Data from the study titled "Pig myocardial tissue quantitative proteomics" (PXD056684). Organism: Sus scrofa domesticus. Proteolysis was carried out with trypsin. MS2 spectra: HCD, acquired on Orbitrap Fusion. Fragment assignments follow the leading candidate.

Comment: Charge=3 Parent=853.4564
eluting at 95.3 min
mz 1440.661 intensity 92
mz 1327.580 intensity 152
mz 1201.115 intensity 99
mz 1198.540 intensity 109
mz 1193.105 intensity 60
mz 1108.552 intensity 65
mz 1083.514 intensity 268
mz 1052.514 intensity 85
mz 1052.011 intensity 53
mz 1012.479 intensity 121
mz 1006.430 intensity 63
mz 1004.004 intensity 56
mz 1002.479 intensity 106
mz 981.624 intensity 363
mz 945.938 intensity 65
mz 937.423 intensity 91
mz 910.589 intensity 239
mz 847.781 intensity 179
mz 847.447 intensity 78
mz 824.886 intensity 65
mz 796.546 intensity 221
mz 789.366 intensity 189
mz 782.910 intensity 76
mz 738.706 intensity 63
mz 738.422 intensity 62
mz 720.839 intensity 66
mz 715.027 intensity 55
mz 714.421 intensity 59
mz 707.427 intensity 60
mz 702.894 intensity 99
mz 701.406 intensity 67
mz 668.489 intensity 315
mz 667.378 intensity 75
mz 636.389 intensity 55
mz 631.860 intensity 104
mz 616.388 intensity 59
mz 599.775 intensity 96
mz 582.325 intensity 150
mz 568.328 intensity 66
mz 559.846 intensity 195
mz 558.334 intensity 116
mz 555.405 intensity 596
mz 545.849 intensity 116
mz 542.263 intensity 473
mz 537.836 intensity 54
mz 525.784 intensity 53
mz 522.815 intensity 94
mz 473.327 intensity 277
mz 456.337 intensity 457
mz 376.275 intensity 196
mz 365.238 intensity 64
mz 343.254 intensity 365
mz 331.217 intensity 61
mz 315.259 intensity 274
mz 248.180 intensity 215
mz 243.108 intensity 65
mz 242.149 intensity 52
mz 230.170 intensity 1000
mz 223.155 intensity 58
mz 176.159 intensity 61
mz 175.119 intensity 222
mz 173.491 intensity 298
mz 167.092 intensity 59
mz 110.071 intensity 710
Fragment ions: no ion series assigned
First choice: not identified